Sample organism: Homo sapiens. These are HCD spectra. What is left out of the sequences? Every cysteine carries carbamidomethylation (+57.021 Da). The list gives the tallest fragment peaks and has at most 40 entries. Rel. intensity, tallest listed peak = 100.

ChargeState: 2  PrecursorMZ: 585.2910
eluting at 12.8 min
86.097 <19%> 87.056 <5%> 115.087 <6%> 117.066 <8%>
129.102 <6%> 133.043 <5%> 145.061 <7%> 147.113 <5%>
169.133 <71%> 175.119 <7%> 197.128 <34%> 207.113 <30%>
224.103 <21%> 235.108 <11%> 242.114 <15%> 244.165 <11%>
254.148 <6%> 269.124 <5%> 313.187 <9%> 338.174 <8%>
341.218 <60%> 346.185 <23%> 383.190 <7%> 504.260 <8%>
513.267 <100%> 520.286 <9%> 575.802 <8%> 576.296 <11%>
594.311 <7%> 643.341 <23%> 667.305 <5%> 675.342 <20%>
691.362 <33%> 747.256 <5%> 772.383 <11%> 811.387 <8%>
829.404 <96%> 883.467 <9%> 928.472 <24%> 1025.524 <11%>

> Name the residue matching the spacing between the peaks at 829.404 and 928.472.
The spacing comes out at 99.068. That corresponds to valine (V), residue mass 99.068.

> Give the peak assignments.
a2 at 117.066 | y1-H2O at 129.102 | b2 at 145.061 | y1 at 147.113 | internal PV-CO at 169.133 | internal PV at 197.128 | b3-H2O at 224.103 | b3 at 242.114 | y2 at 244.165 | internal PVG at 254.148 | y3 at 341.218 | internal PVGE at 383.190 | y11-H2O++ at 504.260 | y11++ at 513.267 | y7 at 643.341 | b8-H2O at 667.305 | y8 at 772.383 | y9-H2O at 811.387 | y9 at 829.404 | y10 at 928.472 | y11 at 1025.524

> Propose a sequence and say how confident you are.
GSPVGEGTGSPPK 99%

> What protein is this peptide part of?
Alpha-adducin (ADD1, P35611), residues 357 to 369.

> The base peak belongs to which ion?
The peak at m/z 513.267 is assigned to y11++, which represents the last 11 residues (PVGEGTGSPPK), charge 2+.